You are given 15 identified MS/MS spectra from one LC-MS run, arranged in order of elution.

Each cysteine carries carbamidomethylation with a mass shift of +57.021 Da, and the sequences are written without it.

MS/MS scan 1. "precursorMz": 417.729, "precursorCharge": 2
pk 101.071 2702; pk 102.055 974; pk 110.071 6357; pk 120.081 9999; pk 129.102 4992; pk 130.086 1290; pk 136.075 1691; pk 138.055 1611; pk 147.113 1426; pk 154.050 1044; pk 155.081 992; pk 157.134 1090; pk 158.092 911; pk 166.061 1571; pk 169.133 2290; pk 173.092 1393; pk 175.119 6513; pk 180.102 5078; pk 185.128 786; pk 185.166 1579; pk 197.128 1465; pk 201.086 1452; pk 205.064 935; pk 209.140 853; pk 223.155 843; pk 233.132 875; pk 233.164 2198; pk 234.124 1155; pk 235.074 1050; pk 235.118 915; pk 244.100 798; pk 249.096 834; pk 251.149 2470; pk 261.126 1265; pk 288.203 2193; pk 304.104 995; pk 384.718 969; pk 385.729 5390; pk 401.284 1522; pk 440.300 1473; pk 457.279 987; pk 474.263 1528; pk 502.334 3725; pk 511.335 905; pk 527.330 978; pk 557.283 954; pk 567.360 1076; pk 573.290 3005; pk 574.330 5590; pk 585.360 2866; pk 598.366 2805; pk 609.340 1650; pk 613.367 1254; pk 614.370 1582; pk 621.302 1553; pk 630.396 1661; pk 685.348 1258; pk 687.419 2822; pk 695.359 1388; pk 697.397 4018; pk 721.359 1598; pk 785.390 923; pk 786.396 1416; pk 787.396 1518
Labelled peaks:
  101.07 imm. Q
  158.09 y_1-NH3
  175.12 y_1
  205.06 b_2
  288.20 y_2
  385.73 parent-CH4SO(2+)
  401.28 y_3
  502.33 y_4
  613.37 y_5-NH3
  630.40 y_5
  687.42 y_6
Candidate peptides:
1. M(+15.99)GQTLIR (0.99)

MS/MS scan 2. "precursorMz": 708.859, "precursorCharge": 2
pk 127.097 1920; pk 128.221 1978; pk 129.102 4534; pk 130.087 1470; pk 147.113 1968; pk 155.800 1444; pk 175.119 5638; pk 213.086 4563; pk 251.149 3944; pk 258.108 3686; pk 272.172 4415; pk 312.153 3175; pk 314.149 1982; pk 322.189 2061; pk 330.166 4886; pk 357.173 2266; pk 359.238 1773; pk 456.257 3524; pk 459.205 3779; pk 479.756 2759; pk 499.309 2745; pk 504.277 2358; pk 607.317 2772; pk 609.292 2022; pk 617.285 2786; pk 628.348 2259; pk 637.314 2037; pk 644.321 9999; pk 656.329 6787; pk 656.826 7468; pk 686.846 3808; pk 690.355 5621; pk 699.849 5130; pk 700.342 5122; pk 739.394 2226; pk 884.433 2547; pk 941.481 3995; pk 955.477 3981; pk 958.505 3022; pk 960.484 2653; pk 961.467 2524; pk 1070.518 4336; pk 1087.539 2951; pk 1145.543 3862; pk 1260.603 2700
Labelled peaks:
  175.12 y_1
  213.09 b_2-H2O
  258.11 int. QE
  272.17 y_2
  312.15 b_3-H2O
  330.17 b_3
  459.21 b_4
  479.76 y_8(2+)
  499.31 y_4
  628.35 y_5
  699.85 parent-H2O(2+)
  700.34 parent-NH3(2+)
  941.48 y_8-NH3
  958.51 y_8
  1070.52 y_9-NH3
  1087.54 y_9
  1145.54 b_10
Candidate peptides:
1. (+42.01)-STVETTQEARPR (0.99)

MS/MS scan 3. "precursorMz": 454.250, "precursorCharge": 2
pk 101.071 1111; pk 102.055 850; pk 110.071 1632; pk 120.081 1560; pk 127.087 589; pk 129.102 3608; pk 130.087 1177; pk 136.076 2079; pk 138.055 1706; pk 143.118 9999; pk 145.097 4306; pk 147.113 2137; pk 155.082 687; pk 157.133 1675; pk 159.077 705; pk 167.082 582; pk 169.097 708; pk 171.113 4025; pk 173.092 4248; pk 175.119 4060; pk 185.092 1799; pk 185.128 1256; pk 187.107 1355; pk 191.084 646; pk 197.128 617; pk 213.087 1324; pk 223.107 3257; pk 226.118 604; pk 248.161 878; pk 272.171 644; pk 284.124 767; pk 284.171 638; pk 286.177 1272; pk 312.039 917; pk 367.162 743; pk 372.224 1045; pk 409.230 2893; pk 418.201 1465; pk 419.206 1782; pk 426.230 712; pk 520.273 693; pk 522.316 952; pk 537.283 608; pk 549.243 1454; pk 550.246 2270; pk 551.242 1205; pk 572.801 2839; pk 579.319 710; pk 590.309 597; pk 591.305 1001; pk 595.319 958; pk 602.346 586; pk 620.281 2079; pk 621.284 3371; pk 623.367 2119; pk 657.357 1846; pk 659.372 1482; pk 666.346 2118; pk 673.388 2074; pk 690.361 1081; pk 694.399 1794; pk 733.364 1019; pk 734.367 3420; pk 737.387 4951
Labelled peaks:
  129.10 y_1-H2O
  130.09 y_1-NH3
  143.12 a_2
  147.11 y_1
  171.11 b_2
  248.16 y_2
  579.32 y_5
  666.35 y_6
  673.39 y_7-CH4SO
  737.39 y_7
Candidate peptides:
1. GLASM(+15.99)AITK (0.99)
Apparently also in the isolation window: TALAMGADR, charge 2, m/z 453.23; its peaks: b_2 173.09, y_1 175.12, b_3 286.18, y_4 418.20, y_5 549.24, y_6 620.28, y_7 733.36

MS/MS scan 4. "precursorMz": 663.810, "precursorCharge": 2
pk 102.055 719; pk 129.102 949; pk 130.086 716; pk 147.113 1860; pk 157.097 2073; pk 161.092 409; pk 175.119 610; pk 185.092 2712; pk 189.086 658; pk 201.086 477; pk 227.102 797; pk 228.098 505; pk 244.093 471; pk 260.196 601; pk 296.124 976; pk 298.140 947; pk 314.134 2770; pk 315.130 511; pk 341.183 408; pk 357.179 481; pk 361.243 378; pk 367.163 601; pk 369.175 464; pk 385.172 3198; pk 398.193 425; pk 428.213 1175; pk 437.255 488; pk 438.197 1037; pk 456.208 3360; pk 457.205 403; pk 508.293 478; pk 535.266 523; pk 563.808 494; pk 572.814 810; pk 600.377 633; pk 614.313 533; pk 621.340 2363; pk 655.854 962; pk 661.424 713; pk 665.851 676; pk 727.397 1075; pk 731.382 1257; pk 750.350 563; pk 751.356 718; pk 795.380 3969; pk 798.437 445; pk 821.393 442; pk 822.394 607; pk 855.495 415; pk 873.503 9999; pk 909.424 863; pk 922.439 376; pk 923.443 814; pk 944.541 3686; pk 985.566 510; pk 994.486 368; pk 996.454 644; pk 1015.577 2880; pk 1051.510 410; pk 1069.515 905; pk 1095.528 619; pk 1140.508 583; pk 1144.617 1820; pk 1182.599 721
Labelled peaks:
  175.12 y_1
  367.16 y_7-NH3(2+)
  750.35 y_7
  821.39 y_8
  922.44 y_9
Candidate peptides:
1. MTTATASAISGCR (0.90)
Taxon: Rhizobium johnstonii
Apparently also in the isolation window: STGSSNPYNM(+15.99)VR, charge 2, m/z 664.80; its peaks: b_2 189.09, y_4 535.27, y_6 795.38, y_7 909.42, y_8 996.45, y_10 1140.51

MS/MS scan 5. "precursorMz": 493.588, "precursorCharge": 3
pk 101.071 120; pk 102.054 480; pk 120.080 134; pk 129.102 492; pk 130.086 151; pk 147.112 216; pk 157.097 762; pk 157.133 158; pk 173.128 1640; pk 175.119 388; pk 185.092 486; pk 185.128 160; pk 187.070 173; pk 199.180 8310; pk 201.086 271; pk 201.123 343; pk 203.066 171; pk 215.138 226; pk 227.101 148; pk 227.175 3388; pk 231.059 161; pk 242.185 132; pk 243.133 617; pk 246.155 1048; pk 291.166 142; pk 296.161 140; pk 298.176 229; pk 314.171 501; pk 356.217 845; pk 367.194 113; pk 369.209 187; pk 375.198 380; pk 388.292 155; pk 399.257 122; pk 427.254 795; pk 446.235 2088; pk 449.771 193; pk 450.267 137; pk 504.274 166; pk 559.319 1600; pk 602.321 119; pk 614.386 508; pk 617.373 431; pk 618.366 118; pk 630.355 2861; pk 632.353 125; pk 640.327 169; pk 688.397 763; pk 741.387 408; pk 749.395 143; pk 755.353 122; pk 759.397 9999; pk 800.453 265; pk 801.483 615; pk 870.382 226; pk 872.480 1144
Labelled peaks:
  101.07 imm. Q
  102.05 imm. E
  120.08 imm. F
  175.12 y_1
  246.16 y_2
  375.20 y_3
  602.32 y_5
  749.40 y_6
Candidate peptides:
1. (-17.03)-QRPDHLFVQEAR (0.90)
Taxon: Rhizobium johnstonii
Apparently also in the isolation window: IIEAIAEAR, charge 2, m/z 493.29; its peaks: b_2 227.18, b_3 356.22, b_4 427.25, y_4 446.24, y_5 559.32, y_6 630.36, y_7 759.40, y_8 872.48

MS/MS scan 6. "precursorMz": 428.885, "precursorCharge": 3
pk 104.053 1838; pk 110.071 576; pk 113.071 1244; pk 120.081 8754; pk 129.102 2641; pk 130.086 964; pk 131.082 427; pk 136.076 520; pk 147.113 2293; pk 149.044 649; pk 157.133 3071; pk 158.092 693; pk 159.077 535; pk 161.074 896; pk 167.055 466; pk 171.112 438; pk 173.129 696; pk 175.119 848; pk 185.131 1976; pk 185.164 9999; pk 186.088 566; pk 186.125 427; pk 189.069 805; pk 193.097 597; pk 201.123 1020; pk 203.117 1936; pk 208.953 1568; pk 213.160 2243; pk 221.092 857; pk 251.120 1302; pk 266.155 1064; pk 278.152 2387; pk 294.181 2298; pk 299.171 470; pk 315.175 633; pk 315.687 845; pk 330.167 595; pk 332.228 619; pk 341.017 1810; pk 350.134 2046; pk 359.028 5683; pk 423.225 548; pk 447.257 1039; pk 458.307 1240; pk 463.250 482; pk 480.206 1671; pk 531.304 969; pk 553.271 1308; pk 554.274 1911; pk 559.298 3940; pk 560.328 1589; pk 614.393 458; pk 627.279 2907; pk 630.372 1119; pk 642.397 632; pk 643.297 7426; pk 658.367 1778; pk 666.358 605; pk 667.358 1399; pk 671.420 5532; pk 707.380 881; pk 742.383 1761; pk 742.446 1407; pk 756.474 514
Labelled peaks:
  104.05 imm. M
  120.08 imm. F
  129.10 y_1-H2O
  130.09 y_1-NH3
  131.08 a_2
  147.11 y_1
  158.09 b_3(2+)
  159.08 b_2
  278.15 y_2
  315.18 b_3
  350.13 int. FSD
  480.21 y_4
  531.30 a_5
  559.30 b_5
  627.28 y_5
  630.37 a_6
  658.37 b_6
Candidate peptides:
1. ASRPFVFSDMK (0.99)
Apparently also in the isolation window: LAGGVAVIR, charge 2, m/z 428.27; its peaks: y_1 175.12, b_4 299.17, y_4 458.31, y_6 614.39, y_7 671.42

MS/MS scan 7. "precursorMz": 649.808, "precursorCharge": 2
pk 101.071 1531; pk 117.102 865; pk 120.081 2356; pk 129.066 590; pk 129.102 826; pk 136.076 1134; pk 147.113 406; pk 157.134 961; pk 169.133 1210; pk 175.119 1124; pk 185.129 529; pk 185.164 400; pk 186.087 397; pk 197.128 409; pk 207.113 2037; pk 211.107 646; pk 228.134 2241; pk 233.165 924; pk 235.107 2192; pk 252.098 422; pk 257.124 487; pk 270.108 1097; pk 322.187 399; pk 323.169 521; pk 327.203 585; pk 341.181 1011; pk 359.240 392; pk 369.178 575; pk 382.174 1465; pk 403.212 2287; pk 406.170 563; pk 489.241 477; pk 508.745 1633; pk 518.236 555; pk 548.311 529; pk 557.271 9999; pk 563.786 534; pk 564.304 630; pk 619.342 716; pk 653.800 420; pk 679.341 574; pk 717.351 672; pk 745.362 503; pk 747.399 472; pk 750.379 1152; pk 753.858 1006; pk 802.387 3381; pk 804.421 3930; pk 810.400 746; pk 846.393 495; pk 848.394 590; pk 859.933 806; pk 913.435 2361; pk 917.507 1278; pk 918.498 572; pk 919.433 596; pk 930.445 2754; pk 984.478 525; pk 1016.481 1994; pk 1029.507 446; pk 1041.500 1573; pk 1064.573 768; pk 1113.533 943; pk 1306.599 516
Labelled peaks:
  101.07 imm. Q
  175.12 y_1
  252.10 b_3-H2O
  270.11 b_3
  341.18 a_4
  369.18 b_4
  403.21 y_3
  518.24 y_4
  563.79 y_10(2+)
  745.36 y_6
  802.39 y_7
  930.45 y_8
  1029.51 y_9
Candidate peptides:
1. DGPVQGNLDPMR (0.99)
Apparently also in the isolation window: SFFIGQAAGTTAK, charge 2, m/z 649.84; its peaks: y_1 147.11, b_2 235.11, b_3 382.17, y_7 619.34, y_8 747.40, y_9 804.42, y_10 917.51, y_11 1064.57

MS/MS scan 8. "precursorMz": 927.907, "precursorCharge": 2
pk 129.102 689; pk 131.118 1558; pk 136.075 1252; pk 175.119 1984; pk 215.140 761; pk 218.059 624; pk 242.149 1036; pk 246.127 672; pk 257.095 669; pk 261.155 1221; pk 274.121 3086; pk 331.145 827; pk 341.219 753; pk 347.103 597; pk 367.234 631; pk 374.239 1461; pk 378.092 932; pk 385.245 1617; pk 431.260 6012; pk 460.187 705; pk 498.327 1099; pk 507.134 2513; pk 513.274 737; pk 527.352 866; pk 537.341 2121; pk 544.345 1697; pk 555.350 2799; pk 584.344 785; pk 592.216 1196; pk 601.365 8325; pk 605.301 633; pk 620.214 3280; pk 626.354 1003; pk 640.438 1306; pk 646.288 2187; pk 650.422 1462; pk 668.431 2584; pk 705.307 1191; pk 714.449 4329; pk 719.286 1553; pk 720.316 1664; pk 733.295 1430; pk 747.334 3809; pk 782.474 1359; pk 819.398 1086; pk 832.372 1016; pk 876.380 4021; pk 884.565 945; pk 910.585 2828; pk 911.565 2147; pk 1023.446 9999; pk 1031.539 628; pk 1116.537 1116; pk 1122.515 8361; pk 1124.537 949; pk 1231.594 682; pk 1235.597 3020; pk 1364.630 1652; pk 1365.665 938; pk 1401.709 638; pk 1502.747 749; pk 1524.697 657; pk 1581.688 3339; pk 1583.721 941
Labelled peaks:
  175.12 y_1
  218.06 int. CG
  246.13 a_2
  274.12 b_2
  331.15 b_3
  347.10 int. GCE
  378.09 int. CGC
  460.19 int. GCEI
  507.13 int. CGCE
  592.22 a_5
  620.21 b_5
  646.29 y_6
  705.31 a_6
  733.30 b_6
  747.33 y_7
  832.37 b_7
  876.38 y_8
  1023.45 y_9
  1122.52 y_10
  1235.60 y_11
  1364.63 y_12
  1581.69 y_14
Candidate peptides:
1. ICGCEIVFETGNNADR (0.99)

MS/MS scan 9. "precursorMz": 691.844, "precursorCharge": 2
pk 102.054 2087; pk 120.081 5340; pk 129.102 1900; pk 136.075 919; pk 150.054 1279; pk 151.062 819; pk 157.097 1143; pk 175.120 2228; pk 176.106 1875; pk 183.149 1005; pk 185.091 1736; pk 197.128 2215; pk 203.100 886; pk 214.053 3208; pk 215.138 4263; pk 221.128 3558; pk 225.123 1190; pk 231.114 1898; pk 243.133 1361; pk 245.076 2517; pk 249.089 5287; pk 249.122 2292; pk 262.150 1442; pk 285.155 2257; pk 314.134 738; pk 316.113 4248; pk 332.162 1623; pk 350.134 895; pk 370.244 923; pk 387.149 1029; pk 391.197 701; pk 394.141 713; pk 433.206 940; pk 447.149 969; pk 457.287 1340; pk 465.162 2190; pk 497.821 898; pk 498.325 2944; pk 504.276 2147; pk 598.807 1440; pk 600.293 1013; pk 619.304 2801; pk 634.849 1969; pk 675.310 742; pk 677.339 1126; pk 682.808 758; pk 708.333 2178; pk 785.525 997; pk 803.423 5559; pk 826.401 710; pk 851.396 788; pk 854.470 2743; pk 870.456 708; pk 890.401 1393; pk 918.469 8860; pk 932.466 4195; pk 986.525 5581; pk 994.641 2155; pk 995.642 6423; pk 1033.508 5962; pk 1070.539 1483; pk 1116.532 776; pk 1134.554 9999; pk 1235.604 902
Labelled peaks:
  102.05 imm. E
  120.08 imm. F
  175.12 y_1
  221.13 a_2
  231.11 b_2-H2O
  249.12 b_2
  262.15 y_2
  332.16 b_3-H2O
  391.20 y_3
  433.21 b_4-H2O
  504.28 y_4
  619.30 y_5
  803.42 y_7
  932.47 y_8
  1033.51 y_9
  1134.55 y_10
  1235.60 y_11
Candidate peptides:
1. FTTTELADLESR (0.99)
Apparently also in the isolation window: TM(+15.99)TDPLGDM(+15.99)LTR, charge 2, m/z 691.81; its peaks: b_2 249.09, b_3 350.13, b_4 465.16, y_6 708.33, y_8 918.47

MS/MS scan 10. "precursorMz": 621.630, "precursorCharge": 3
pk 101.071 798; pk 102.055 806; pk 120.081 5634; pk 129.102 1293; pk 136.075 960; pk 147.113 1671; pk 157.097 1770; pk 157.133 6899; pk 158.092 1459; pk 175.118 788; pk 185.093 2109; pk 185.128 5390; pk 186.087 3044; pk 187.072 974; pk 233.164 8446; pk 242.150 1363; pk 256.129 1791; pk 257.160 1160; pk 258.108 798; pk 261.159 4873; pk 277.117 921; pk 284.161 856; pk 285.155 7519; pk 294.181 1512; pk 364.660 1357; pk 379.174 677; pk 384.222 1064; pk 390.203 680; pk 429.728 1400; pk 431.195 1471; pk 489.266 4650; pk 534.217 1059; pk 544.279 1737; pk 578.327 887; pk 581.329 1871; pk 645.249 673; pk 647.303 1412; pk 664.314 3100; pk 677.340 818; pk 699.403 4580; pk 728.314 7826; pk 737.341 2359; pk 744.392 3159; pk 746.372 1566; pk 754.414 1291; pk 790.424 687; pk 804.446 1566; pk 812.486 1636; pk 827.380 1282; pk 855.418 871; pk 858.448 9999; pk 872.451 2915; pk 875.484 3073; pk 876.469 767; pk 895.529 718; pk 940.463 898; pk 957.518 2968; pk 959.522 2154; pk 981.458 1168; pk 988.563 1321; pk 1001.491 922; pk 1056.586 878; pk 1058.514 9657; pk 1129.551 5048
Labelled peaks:
  102.06 imm. E
  120.08 imm. F
  136.08 imm. Y
  158.09 y_1-NH3
  175.12 y_1
  233.16 a_2
  261.16 b_2
  364.66 y_6(2+)
  379.17 y_3
  390.20 b_3
  534.22 int. PGSYE
  544.28 b_5
  647.30 int. PGSYEL
  664.31 y_6-CH4SO
  728.31 y_6
  737.34 y_13(2+)
  827.38 y_7
  876.47 y_8-CH4SO
  940.46 y_8
Candidate peptides:
1. LFEPGSYELVPHDGM(+15.99)R (0.99)
Apparently also in the isolation window: NAVVPLVDVCR, charge 2, m/z 621.34; its peaks: b_2 186.09, b_3 285.16, b_4 384.22, y_7 858.45, y_8 957.52, y_9 1056.59

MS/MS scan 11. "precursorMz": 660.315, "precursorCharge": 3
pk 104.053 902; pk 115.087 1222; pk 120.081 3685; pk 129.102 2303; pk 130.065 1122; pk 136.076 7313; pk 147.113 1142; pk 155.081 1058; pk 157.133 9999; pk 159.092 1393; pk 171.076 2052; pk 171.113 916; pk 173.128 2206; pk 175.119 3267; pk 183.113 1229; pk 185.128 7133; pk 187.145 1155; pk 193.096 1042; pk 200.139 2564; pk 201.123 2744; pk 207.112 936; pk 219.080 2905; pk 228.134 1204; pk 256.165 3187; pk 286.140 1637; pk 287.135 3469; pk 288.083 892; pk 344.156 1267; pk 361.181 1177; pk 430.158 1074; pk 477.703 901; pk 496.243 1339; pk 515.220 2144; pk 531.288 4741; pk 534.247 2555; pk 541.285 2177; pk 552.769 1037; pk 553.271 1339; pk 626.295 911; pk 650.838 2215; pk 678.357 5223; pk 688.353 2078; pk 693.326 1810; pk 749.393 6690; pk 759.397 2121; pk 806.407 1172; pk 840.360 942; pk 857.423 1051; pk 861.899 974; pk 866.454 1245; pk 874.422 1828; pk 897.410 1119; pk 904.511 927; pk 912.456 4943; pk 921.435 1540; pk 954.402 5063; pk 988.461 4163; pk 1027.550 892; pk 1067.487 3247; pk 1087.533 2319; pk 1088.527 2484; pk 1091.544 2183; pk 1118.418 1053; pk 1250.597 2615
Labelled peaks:
  120.08 imm. F
  136.08 imm. Y
  175.12 y_1
  344.16 y_3-NH3
  361.18 y_3
  477.70 b_10(2+)
  515.22 b_4
  531.29 y_5
  534.25 b_11(2+)
  678.36 y_6
  749.39 y_7
  840.36 b_9
  912.46 y_8
  954.40 b_10
  1067.49 b_11
Candidate peptides:
1. DRDQPGGGGNLYAFGLADR (0.99)
Apparently also in the isolation window: ALAANGDIYVNDAFSAAHR, charge 3, m/z 659.33; its peaks: b_2 185.13, b_3 256.17, y_5 541.29, y_6 688.35, y_8 874.42, y_9 988.46, y_10 1087.53, y_11 1250.60

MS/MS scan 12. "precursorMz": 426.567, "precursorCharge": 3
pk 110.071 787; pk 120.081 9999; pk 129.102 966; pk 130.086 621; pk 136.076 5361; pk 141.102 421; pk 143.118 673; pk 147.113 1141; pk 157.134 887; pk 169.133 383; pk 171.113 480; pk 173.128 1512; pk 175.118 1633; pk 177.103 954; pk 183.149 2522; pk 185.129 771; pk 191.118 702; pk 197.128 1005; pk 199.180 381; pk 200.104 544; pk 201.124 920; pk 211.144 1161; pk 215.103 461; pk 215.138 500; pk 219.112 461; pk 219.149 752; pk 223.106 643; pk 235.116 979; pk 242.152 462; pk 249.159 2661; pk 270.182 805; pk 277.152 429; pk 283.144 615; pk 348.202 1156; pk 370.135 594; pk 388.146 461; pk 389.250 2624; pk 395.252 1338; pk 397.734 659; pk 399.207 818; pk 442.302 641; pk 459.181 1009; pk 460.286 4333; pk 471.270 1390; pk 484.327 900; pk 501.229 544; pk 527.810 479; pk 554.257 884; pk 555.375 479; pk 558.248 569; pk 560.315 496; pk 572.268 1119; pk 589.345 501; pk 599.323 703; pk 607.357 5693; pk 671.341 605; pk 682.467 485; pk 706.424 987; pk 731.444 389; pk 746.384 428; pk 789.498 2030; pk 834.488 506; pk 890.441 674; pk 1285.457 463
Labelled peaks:
  120.08 imm. F
  143.12 int. AV-CO
  171.11 int. AV
  173.13 a_2
  175.12 y_1
  191.12 int. FA-CO
  197.13 int. TI-H2O
  200.10 int. AGA
  201.12 b_2
  215.14 int. TI
  219.11 int. FA
  389.25 y_3
  460.29 y_4
  501.23 b_6
  554.26 b_7-H2O
  572.27 b_7
  589.35 y_5-H2O
  607.36 y_5
  671.34 b_8
  706.42 y_6
  834.49 y_8
Candidate peptides:
1. LSGDAGAVFATIR (0.99)

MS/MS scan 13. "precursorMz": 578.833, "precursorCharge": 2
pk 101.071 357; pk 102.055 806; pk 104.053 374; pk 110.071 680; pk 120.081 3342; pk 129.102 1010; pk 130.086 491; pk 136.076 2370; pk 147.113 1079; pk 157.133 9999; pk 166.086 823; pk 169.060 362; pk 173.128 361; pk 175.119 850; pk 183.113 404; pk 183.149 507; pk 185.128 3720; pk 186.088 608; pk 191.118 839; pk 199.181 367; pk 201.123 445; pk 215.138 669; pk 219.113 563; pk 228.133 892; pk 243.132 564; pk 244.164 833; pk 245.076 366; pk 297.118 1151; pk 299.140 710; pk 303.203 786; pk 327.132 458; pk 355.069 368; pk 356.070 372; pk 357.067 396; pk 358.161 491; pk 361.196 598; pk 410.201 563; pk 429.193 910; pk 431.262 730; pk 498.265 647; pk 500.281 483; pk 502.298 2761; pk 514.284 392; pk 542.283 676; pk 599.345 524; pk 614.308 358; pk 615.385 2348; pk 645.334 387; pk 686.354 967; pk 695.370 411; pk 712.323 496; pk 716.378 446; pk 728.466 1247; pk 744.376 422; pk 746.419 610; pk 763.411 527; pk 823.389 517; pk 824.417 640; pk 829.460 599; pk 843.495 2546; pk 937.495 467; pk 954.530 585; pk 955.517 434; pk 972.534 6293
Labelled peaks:
  101.07 imm. Q
  102.06 imm. E
  129.10 y_1-H2O
  130.09 y_1-NH3
  147.11 y_1
  157.13 a_2
  185.13 b_2
  186.09 int. QG
  215.14 int. IE-CO
  243.13 int. IE
  245.08 int. ED
  303.20 y_3
  358.16 int. IED
  429.19 b_4
  431.26 y_4
  502.30 y_5
  514.28 a_5
  542.28 b_5
  615.39 y_6
  728.47 y_7
  843.50 y_8
  954.53 y_9-H2O
  955.52 y_9-NH3
  972.53 y_9
Candidate peptides:
1. AIEDLIAQGVK (0.99)

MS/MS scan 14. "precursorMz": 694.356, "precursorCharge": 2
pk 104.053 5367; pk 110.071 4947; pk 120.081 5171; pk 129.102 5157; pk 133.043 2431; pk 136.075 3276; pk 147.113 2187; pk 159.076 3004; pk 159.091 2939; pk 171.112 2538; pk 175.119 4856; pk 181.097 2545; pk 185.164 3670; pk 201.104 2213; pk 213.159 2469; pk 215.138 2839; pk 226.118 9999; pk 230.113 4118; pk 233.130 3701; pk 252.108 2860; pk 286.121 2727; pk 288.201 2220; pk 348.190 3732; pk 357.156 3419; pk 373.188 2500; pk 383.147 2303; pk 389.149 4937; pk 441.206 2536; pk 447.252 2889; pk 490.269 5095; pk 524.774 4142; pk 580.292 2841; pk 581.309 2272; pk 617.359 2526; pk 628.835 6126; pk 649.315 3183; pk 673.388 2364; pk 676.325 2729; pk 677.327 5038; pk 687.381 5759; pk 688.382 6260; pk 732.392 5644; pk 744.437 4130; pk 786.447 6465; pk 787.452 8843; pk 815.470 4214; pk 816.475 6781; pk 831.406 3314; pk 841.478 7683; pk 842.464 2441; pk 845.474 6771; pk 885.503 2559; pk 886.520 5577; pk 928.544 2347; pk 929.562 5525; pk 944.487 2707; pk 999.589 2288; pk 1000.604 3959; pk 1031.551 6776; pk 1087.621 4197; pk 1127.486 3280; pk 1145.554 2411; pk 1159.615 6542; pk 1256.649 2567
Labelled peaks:
  104.05 imm. M
  129.10 y_1-H2O
  147.11 y_1
  159.09 imm. W
  201.10 a_2
  226.12 int. PGA
  286.12 b_3
  348.19 y_4
  357.16 b_4
  447.25 y_5
  617.36 y_7
  628.84 y_13(2+)
  732.39 y_8
  845.47 y_9
  1031.55 y_10
  1159.62 y_12
  1256.65 y_13
Candidate peptides:
1. MPGAWLDAVVGSGK (0.99)
Apparently also in the isolation window: TGAASALAAVLAASGR, charge 2, m/z 693.89; its peaks: b_2 159.08, y_1 175.12, b_3 230.11, y_8 744.44, y_9 815.47, y_11 999.59

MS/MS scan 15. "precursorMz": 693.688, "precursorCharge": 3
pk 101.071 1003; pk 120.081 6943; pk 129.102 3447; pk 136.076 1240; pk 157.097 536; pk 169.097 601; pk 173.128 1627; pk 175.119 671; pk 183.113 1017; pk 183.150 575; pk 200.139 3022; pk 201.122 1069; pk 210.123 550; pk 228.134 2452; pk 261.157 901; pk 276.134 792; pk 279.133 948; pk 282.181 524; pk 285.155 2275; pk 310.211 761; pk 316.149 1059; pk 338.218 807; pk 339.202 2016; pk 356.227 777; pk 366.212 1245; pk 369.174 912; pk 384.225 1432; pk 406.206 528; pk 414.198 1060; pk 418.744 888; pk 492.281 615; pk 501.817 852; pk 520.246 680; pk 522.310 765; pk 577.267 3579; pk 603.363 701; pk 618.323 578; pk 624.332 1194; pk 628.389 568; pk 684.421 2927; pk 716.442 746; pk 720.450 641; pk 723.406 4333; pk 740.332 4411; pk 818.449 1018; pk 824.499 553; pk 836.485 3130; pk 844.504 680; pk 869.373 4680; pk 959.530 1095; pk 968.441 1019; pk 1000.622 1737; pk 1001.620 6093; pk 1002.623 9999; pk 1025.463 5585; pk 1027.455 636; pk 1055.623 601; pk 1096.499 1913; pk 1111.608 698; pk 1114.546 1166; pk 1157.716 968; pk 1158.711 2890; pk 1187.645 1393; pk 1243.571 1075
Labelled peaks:
  101.07 a_1
  120.08 imm. F
  136.08 imm. Y
  175.12 y_1
  228.13 int. AGV
  276.13 int. FAG
  310.21 int. VPL
  406.21 y_4
  414.20 b_4
  520.25 y_5
  577.27 y_6
  624.33 b_6
  723.41 b_7
  740.33 y_7
  836.49 b_8
  869.37 y_8
  968.44 y_9
  1025.46 y_10
  1096.50 y_11
  1111.61 b_11
  1243.57 y_12
Candidate peptides:
1. QEGVPLVIFAGVEYGNGSSR (0.99)

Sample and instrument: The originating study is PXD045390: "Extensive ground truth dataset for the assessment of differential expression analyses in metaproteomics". A ground-truth metaproteomics dataset built to benchmark statistical methods for differential protein abundance. Six microbes were grown in biological quadruplicate under one or two conditions (temperature, light, medium, or closely related strains) and their peptides were mixed at defined ratios into three background matrices (mouse feces, sterile corn root, gnotobiotic mouse feces), giving 13 mixes of different complexity in quadruplicate; pure cultures were also measured. The protein sample was treated with trypsin for digestion. Acquisition details: instrument Orbitrap Exploris 480, fragmentation HCD.